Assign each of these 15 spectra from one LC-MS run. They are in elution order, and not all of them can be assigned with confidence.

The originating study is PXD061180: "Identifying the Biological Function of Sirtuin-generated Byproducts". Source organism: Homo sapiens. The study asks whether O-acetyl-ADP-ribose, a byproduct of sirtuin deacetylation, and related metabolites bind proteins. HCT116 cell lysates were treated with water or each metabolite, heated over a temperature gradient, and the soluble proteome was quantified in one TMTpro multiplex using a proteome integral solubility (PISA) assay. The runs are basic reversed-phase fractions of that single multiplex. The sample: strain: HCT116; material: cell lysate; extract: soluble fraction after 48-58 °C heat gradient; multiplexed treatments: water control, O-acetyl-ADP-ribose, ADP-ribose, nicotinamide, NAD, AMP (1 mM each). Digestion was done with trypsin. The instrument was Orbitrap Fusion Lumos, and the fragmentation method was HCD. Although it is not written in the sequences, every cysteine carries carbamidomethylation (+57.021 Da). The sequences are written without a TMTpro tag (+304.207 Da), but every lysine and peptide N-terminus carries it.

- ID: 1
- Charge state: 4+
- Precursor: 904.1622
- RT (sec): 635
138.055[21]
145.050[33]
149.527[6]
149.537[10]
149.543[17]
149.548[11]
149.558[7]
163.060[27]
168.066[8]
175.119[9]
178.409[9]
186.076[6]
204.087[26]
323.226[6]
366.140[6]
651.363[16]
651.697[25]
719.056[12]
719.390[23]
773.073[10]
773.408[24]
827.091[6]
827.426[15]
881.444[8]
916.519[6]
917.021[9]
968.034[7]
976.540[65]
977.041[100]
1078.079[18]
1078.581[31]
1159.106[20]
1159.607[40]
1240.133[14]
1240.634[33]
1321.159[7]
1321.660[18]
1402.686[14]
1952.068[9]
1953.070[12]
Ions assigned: -
First choice: unassigned

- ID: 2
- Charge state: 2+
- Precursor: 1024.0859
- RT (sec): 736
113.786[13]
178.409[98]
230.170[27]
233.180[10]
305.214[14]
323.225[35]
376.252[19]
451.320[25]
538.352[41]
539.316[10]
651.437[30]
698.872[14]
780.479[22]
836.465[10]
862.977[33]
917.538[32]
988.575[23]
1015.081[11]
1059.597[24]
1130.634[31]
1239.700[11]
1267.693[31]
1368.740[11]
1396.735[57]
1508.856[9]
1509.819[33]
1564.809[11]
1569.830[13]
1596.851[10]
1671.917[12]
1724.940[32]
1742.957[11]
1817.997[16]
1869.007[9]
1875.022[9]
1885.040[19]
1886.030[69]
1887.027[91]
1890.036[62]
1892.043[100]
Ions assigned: -
First choice: no reliable match

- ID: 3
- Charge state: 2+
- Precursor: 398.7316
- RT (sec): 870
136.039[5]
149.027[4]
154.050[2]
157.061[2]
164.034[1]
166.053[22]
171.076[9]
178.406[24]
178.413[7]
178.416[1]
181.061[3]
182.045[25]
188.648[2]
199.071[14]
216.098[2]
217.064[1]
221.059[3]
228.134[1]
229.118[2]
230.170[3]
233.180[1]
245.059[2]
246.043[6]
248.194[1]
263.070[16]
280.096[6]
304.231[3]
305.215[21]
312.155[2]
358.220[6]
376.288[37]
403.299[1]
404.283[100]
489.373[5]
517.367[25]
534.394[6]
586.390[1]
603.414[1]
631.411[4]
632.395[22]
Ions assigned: -
First choice: none found

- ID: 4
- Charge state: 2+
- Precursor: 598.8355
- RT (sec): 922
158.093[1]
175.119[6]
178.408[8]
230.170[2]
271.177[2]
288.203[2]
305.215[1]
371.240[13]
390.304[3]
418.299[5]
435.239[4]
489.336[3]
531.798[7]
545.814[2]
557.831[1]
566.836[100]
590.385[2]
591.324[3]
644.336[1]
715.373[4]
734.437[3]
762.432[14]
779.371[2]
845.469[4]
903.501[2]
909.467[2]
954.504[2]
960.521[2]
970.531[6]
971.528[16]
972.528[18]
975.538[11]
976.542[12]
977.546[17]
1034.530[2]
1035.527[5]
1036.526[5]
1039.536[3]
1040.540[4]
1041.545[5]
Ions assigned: y1+ +R = 175.12, y2+ +L = 288.20, y3+ +M(+15.99) = 435.24, y6+ +NET = 779.37, b1+ +I = 418.30, b4+ +NET = 762.43, b5+ +M(+15.99) = 909.47, y1-NH3+ = 158.09, y2-NH3+ = 271.18, y3-CH4SO+ = 371.24, y6-CH4SO+ = 715.37, b5-CH4SO+ = 845.47, a1+ = 390.30, a4+ = 734.44, parent-CH4SO++ = 566.84, cleaved tag = 305.22
First choice: INETM(+15.99)LR
Conf.: 60%
Runners-up: anything else 40%

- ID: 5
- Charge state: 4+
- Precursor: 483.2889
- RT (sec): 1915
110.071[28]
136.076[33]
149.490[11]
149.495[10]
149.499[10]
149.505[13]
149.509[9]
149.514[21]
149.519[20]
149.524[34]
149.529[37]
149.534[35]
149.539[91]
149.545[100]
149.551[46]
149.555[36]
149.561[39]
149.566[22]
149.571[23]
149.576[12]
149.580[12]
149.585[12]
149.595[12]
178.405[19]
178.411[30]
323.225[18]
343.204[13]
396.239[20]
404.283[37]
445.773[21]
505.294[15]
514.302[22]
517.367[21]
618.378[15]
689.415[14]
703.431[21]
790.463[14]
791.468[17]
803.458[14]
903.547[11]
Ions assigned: -
First choice: none found

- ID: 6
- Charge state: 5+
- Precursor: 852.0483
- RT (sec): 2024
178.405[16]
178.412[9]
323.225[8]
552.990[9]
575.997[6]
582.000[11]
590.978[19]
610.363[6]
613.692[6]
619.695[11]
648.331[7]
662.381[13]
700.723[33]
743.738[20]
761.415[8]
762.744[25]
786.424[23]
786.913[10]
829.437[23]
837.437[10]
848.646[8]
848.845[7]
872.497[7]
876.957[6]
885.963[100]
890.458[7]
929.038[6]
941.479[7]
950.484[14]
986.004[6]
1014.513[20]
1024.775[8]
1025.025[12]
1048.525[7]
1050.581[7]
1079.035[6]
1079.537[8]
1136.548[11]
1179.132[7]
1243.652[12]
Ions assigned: -
First choice: no confident match

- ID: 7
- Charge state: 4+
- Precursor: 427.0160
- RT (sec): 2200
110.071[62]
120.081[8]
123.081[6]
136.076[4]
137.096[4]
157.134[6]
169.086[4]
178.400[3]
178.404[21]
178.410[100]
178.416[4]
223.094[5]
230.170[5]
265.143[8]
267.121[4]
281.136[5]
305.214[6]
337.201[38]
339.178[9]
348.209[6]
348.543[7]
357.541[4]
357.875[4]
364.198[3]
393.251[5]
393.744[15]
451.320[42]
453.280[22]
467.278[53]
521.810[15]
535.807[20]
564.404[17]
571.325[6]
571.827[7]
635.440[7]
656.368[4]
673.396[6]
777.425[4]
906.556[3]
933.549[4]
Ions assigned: y1+ +K = 451.32, y2+ +L = 564.40, y3+ +A = 635.44, b3+ +RPD = 673.40, b3++ = 337.20, b4++ +I = 393.74, b5+ +F = 933.55, b5++ = 467.28, b6++ +H = 535.81, b6+++ = 357.54, b7++ +A = 571.33, b3-NH3+ = 656.37, imm H = 110.07, imm F = 120.08, cleaved tag = 305.21, b6+++ isotope = 357.88, b7++ isotope = 571.83
First choice: RPDIFHALK
Conf.: 95%
Modifications: only the fixed ones
Elemental formula: C67[13C]14H131N17[15N]4O18
Monoisotopic mass: 1704.0332 Da
Matched intensity: 55%
Source protein: Ankyrin repeat and SAM domain-containing protein 6 (ANKS6, Q68DC2)

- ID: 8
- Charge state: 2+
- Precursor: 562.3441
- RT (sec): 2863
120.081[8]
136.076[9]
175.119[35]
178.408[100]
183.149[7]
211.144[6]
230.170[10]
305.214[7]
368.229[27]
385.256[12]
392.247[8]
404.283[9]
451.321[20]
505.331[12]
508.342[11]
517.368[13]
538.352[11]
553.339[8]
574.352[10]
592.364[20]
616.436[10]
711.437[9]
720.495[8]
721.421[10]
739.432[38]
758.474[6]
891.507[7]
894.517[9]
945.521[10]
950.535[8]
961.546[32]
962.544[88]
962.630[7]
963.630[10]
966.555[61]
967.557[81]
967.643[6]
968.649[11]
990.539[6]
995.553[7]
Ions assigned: y1+ +R = 175.12, y3+ +LP = 385.26, b1+ +S = 392.25, b3+ +SL = 592.36, b4+ +F = 739.43, y3-NH3+ = 368.23, b3-H2O+ = 574.35, b4-H2O+ = 721.42, a4+ = 711.44, parent-H2O++ = 553.34, imm F = 120.08, cleaved tag = 305.21
First choice: SSLFLPR
Conf.: 10%
Runners-up: SSIFLPR 10%; anything else 80%

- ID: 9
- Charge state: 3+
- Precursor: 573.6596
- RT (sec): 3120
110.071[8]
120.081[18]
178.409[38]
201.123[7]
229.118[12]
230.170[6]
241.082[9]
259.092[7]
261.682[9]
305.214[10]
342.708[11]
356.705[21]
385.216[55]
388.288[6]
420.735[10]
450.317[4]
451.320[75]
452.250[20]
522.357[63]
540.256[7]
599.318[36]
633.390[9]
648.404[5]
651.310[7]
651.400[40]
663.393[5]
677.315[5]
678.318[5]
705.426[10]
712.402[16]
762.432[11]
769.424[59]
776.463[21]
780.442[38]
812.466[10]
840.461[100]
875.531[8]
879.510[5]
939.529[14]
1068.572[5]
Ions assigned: y1+ +K = 451.32, y2+ +A = 522.36, y2++ = 261.68, y3+ +E = 651.40, y4+ +E = 780.44, b4+ = 705.43, b6+ +SF = 939.53, b7+ +E = 1068.57, y3-H2O+ = 633.39, y4-H2O+ = 762.43, imm F = 120.08, cleaved tag = 305.21
First choice: MIGVSFEEAK
Conf.: 80%
Runners-up: anything else 20%

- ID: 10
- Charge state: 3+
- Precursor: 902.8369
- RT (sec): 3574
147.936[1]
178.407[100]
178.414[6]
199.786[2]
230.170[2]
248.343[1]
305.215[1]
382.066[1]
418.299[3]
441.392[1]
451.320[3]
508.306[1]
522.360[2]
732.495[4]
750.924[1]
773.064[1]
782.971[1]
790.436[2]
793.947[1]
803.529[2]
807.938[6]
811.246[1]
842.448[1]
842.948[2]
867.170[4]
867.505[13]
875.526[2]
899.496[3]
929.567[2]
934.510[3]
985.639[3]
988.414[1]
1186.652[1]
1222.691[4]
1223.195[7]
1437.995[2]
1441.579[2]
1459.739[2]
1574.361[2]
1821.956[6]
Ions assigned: -
First choice: unidentified

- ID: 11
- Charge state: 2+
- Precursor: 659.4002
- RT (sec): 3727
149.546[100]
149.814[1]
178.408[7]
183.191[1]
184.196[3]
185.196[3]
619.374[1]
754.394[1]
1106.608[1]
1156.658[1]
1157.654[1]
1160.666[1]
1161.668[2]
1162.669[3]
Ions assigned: -
First choice: no reliable match

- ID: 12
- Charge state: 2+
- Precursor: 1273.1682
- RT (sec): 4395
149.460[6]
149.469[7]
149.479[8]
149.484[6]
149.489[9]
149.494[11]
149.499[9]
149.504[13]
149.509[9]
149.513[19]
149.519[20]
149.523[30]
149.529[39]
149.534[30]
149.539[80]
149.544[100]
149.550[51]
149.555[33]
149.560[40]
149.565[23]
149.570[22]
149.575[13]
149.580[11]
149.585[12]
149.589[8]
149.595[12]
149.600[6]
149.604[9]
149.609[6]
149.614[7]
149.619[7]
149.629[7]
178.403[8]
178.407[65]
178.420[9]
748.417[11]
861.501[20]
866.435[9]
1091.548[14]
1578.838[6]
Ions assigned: -
First choice: unidentified

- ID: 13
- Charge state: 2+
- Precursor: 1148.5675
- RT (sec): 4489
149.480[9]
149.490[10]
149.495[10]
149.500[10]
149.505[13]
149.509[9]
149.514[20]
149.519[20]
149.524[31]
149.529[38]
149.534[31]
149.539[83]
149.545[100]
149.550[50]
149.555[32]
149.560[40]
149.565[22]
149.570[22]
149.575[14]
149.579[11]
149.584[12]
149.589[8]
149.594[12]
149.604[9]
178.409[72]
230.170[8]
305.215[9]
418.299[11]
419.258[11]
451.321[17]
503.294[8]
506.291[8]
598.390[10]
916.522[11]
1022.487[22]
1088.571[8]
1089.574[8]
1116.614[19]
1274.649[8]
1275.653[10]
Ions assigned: -
First choice: none found

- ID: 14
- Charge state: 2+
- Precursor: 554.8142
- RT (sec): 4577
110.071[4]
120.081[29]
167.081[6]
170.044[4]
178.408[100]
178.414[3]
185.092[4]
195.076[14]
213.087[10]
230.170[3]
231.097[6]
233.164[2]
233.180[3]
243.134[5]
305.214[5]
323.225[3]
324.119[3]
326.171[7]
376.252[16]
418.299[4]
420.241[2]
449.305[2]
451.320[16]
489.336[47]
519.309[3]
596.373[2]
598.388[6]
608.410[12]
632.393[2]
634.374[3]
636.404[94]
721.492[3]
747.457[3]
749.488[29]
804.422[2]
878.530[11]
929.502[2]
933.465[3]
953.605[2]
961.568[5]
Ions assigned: -
First choice: unidentified

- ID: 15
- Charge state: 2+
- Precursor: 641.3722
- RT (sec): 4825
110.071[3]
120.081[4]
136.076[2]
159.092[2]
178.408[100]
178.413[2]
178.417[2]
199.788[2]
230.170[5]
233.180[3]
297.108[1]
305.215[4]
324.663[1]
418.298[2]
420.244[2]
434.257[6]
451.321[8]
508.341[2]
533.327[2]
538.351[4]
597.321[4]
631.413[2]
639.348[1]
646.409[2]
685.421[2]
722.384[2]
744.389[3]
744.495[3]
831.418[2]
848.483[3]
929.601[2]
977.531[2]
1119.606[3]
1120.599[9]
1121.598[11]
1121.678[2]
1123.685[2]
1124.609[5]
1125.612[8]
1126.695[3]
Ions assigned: -
First choice: unidentified